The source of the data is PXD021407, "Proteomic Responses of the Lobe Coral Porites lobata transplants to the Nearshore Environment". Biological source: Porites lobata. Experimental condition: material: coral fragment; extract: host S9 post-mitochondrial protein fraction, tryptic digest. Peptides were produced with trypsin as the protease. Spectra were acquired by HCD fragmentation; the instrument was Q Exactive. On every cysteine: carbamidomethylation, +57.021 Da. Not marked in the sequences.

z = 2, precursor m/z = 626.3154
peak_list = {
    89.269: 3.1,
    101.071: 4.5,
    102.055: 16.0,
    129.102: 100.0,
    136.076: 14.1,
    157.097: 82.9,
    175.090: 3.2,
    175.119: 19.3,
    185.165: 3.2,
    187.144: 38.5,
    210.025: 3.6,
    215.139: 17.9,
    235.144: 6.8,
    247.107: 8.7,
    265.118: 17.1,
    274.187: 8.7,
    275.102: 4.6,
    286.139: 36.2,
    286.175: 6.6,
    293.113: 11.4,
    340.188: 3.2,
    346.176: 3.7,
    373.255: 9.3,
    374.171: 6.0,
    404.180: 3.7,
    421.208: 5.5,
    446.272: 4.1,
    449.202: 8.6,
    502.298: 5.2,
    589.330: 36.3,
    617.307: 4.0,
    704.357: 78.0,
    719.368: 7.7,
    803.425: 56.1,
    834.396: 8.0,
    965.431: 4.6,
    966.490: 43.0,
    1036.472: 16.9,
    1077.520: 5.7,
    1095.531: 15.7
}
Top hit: GVEYVDSEVVR [0.99]
Mods: none; Monoisotopic mass: 1250.6143 Da; Precursor error: +1.6 ppm; Bond coverage: 9 of 10; Protein: RRM domain-containing protein (PLOB_00019558, A0ABN8NKH5); Protein positions: 202-212; Protein's organism: Porites lobata; Measured neutral mass: 1250.616 Da; Order taken from the database: G1-V2
Labelled peaks:
129.10 → a2
157.10 → b2
704.36 → y6
803.43 → y7
966.49 → y8
589.33 → y5
286.14 → b3
175.12 → y1
265.12 → int EY-CO
102.06 → imm. E
1095.53 → y9
136.08 → imm. Y
293.11 → int EY
373.26 → y3
274.19 → y2
449.20 → b4
421.21 → a4
502.30 → y4
275.10 → int EY-H2O
617.31 → precursor-H2O^2